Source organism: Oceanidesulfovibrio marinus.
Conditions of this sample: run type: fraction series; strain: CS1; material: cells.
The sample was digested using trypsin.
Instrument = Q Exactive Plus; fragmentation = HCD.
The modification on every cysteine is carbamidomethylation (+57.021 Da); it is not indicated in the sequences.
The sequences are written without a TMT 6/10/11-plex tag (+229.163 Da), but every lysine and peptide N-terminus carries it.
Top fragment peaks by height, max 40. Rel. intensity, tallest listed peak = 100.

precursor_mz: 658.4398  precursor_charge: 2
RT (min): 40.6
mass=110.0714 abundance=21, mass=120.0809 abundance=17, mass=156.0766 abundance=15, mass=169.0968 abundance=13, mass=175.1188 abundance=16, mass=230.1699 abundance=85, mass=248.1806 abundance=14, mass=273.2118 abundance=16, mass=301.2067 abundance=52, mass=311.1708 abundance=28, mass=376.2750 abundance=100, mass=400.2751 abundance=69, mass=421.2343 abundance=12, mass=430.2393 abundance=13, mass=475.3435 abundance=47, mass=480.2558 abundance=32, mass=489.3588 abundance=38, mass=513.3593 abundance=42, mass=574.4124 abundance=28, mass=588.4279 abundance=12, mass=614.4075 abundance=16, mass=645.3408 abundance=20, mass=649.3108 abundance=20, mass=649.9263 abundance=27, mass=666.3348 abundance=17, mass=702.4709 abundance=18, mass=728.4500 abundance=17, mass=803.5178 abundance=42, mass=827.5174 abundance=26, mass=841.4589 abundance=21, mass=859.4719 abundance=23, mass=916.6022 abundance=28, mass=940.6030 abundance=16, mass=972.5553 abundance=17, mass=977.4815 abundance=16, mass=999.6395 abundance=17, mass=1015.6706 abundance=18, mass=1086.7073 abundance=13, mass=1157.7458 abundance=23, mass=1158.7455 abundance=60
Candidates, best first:
#1 AVITNVLK | near certain
PTMs: only the fixed ones
Formula: C55[13C]8H112N12[15N]2O15
Monoisotopic mass: 1314.8641 Da
Explained intensity: 55%
Backbone bonds with an ion: 7 of 7
Protein: DNA-binding protein (DQK91_02455, A0A6P1ZLI1)
Species: Oceanidesulfovibrio marinus
Observed mass: 1314.865 Da
Ion assignments:
- whole tag, 230.1699
- a1, 273.2118
- b1, 301.2067
- y1, 376.2750
- b2, 400.2751
- y2, 489.3588
- b3, 513.3593
- y3, 588.4279
- b4, 614.4075
- p-NH3²⁺, 649.9263
- y4, 702.4709
- b5, 728.4500
- y5, 803.5178
- b6, 827.5174
- y6, 916.6022
- b7, 940.6030
- y7, 1015.6706